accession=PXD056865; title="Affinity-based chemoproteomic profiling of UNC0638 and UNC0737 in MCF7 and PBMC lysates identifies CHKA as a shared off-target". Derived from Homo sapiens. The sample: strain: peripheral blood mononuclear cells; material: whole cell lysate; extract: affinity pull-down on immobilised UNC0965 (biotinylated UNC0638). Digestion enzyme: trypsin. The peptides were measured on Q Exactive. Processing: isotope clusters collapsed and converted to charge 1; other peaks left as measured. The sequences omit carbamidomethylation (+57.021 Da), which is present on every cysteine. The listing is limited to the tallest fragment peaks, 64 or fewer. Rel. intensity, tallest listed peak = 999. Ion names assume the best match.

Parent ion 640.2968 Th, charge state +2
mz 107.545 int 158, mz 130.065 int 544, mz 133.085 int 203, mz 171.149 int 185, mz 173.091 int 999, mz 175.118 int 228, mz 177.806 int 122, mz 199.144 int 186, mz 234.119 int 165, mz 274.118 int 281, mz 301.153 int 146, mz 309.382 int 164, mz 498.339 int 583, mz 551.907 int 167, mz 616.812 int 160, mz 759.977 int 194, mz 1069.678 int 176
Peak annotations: 175.12 is y1; 173.09 is b2; 301.15 is b3
Putative peptide: ATQYNHDM[Oxidation]KR
Probability: 90%
Error: +1.2 ppm
Matched intensity: 29%
Cleavages seen: 3 of 9
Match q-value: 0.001
Protein match: Afadin- and alpha-actinin-binding protein (SSX2IP, Q9Y2D8)
Location: 191-200
Stretches of unproven order: A1-T2, Y4-K9